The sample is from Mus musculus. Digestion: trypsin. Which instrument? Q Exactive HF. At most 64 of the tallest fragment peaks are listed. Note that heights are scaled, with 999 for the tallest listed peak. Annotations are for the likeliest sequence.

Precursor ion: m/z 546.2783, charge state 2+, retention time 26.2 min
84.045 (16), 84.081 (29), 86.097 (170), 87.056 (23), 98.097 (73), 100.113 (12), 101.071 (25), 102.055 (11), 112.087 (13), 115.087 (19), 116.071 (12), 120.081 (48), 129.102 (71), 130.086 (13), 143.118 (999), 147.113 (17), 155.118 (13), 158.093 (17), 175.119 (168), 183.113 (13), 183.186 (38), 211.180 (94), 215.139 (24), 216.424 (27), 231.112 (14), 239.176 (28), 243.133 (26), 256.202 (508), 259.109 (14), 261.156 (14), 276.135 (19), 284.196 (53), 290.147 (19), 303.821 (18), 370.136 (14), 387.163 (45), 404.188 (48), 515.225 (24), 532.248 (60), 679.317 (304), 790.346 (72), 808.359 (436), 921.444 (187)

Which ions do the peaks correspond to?
| m/z | ion |
|---|---|
| 175.119 | y1 |
| 290.147 | y2 |
| 404.188 | y3 |
| 532.248 | y4 |
| 679.317 | y5 |
| 808.359 | y6 |
| 921.444 | y7 |
| 284.196 | b2 |
| 158.093 | y1-NH3 |
| 387.163 | y3-NH3 |
| 515.225 | y4-NH3 |
| 790.346 | y6-H2O |
| 143.118 | a1 |
| 256.202 | a2 |
| 215.139 | LE-CO internal |
| 243.133 | LE internal |
| 276.135 | FQ internal |
| 84.045 | immonium E-H2O |
| 86.097 | immonium L/I |
| 87.056 | immonium N |
| 101.071 | immonium Q |
| 102.055 | immonium E |
| 112.087 | immonium R-NH3 |
| 120.081 | immonium F |

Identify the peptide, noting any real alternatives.
  (+57.02)-LLEFQNDR [90%]

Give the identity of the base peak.
It is a1 at m/z 143.118: the first residue (L), charge 1+, minus CO.

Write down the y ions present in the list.
y1, y2, y3, y4, y5, y6 and y7.